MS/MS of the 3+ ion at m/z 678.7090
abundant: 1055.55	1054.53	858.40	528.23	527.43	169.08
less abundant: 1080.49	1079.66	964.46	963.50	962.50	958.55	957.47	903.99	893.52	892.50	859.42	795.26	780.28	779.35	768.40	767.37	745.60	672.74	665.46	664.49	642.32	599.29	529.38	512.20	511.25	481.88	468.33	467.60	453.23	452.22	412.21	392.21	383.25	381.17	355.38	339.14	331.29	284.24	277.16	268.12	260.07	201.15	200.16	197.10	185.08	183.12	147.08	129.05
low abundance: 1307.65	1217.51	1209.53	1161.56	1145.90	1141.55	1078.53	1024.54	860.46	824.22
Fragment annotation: y1-H2O (129.05), y1 (147.08), a2 (200.16), y2 (260.07), y3 (331.29), b3-H2O (339.14), y4-H2O (412.21), b4-H2O (452.22), b4-NH3 (453.23), b9-H2O 2+ (481.88), y5 (527.43), y6 (642.32), prec-H2O 3+ (672.74), b14-H2O 2+ (745.60), b7-NH3 (767.37), b7-NH3 iso1 (768.40), y8 (858.40), y8 iso1 (859.42), y17 2+ (903.99), y9 (957.47), y9 iso1 (958.55), b9-H2O (962.50), y10 (1054.53), y10 iso1 (1055.55), y13 (1307.65)
Proposed sequence: QVEIKEGPVPVSEDPVAIK - very high
Elemental formula: C91H152N22O30 | Measured neutral mass: 2033.105 Da | Order not fixed by the main ion series: Q1-V2, E3-E6, G7-V9, S12-E13, P15-V16

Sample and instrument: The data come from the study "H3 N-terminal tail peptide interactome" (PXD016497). The analysed material came from Xenopus laevis. Conditions of this sample: material: egg extract; extract: biotinylated H3.3 N-terminal tail peptide pull-down, streptavidin beads. Digestion enzyme: trypsin. MS instrument: Orbitrap Fusion | fragmentation: HCD. Expect fragment mass errors of up to 0.5 m/z.